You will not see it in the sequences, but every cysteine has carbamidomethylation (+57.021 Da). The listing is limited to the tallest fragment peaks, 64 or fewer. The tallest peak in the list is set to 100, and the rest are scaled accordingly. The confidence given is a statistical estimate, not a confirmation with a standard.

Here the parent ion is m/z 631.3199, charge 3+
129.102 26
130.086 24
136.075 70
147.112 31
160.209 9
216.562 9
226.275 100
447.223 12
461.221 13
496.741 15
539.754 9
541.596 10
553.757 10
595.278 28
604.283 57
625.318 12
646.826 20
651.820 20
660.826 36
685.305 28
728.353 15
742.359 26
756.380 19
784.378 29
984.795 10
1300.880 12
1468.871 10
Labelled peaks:
y1-H2O 129.102
y1-NH3 130.086
Imm-Y 136.075
y1 147.112
b8++ 461.221
b9++ 496.741
b10++ 553.757
b11-H2O++ 595.278
b11++ 604.283
precursor-H2O+++ 625.318
b12-H2O++ 651.820
b12++ 660.826
b6 685.305
b13++ 742.359
a7 756.380
b7 784.378
Shortlist: {"ERPACAVHANTLYYVK": "confident"}
Formula: C84H130N24O24S; Theoretical neutral mass: 1890.9411 Da; Precursor mass error: -1.7 ppm; Matched intensity: 67%; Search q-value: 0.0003; Protein match: Coatomer subunit alpha (CHLRE_13g565850v5, A0A2K3CZA0); Neutral mass: 1890.938 Da; Residues the ladder does not order: E1-A6, Y14-V15

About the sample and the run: Species in the dataset: Synechocystis sp. PCC 6803 and Chlamydomonas reinhardtii. Cleaved with trypsin. Tandem mass spectra were obtained by HCD.